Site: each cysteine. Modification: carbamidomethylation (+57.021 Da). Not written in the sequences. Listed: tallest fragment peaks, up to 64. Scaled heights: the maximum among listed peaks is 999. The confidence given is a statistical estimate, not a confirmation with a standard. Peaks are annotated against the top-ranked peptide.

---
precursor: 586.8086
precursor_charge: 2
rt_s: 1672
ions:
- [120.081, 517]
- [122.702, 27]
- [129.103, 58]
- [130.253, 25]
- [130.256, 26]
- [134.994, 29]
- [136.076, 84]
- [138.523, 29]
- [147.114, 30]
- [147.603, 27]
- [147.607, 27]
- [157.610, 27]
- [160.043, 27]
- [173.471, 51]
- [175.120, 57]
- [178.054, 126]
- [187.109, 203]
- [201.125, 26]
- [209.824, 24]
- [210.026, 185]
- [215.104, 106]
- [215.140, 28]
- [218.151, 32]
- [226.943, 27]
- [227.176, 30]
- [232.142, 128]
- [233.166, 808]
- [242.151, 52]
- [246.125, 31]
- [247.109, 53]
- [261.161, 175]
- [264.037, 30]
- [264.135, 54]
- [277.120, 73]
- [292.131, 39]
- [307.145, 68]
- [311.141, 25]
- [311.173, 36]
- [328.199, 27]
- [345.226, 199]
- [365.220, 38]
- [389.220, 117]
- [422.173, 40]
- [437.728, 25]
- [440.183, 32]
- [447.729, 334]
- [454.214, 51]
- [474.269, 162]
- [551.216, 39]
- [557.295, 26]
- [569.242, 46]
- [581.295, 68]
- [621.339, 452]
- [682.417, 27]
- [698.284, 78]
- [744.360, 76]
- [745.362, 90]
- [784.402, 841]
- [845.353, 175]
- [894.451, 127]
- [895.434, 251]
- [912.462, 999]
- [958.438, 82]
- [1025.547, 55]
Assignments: {"120.081": "imm. F", "136.076": "imm. Y", "175.120": "y1+", "232.142": "y2+", "233.166": "a2+", "242.151": "int. IQ", "261.161": "b2+", "264.135": "int. QY-CO", "277.120": "int. FE", "292.131": "int. QY", "311.141": "int. YF", "311.173": "y5++", "328.199": "y3-NH3+", "345.226": "y3+", "389.220": "b3+", "422.173": "int. YFE-H2O", "440.183": "int. YFE", "447.729": "y7-H2O++", "474.269": "y4+", "621.339": "y5+", "784.402": "y6+", "894.451": "y7-H2O+", "895.434": "y7-NH3+", "912.462": "y7+", "1025.547": "y8+"}
Proposed peptide: FIQYFEIGR
Probability: 99%
Mods: none
Molecular formula: C57H81N13O14
Calculated mass: 1171.6026 Da
Precursor error: +0.0 ppm
Bonds covered: 8 of 8
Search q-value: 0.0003
Taxon: Kuenenia stuttgartiensis
Specificity: one end was not made by the enzyme

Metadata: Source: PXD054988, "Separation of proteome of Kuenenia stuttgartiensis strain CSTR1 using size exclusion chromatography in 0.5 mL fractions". Taxonomy: Candidatus Kuenenia stuttgartensis. Sample details: run type: fraction series; strain: CSTR1; material: cell extract; extract: size exclusion fraction F4 (0.5 mL); fraction: F4. Enzyme used for proteolysis: trypsin. Instrument: Orbitrap Fusion (fragmentation by HCD).